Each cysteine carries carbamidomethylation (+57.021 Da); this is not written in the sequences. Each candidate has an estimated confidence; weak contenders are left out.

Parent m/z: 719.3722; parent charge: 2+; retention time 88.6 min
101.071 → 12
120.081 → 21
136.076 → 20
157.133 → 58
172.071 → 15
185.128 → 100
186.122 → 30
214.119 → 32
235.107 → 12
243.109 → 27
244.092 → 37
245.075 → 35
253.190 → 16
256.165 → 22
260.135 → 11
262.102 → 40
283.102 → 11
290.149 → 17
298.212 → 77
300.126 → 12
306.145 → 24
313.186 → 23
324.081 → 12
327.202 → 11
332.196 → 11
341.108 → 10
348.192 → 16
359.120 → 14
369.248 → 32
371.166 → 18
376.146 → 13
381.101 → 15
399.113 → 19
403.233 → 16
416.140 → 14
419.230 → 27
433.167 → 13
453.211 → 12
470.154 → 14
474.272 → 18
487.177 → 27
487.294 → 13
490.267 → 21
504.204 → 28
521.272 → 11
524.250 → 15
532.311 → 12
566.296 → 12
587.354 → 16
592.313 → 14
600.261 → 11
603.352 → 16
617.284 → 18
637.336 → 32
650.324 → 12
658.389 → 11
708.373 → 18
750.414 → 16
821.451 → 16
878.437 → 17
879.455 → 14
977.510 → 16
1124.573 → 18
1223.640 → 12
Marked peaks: 262.102 [y2]; 376.146 [y3]; 433.167 [y4]; 504.204 [y5]; 617.284 [y6]; 185.128 [b2]; 298.212 [b3]; 369.248 [b4]; 532.311 [b5]; 603.352 [b6]; 750.414 [b7]; 821.451 [b8]; 244.092 [y2-H2O]; 245.075 [y2-NH3]; 359.120 [y3-NH3]; 416.140 [y4-NH3]; 487.177 [y5-NH3]; 600.261 [y6-NH3]; 157.133 [a2]; 172.071 [internal GN]; 235.107 [internal AY]; 243.109 [internal NQ]; 256.165 [internal ALA]; 290.149 [internal AFA]; 306.145 [internal AYA]; 313.186 [internal ALAG]; 332.196 [internal FAL]; 348.192 [internal LAY]; 371.166 [internal AGNQ]; 403.233 [internal AFAL]; 419.230 [internal LAYA]; 453.211 [internal AYAF]; 101.071 [immonium Q]; 120.081 [immonium F]; 136.076 [immonium Y]
Candidates, best first:
  ALLAYAFALAGNQD, probability 99%
Mods: none
Calculated monoisotopic mass: 1436.7300 Da
Precursor mass error: -0.1 ppm
Matched intensity: 65%
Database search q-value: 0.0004
Species: Homo sapiens
Measured neutral mass: 1436.730 Da
Residues whose order the peaks leave open: A1-L2, Q13-D14

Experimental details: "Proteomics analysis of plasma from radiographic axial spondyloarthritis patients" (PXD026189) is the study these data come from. Species sampled: Homo sapiens. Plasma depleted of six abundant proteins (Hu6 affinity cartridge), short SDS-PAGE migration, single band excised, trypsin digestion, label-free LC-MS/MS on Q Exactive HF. Sample conditions: material: depleted plasma; treatment: adalimumab; clinical group: axial spondyloarthritis, responder. Enzyme used for proteolysis: trypsin. MS instrument: Q Exactive HF.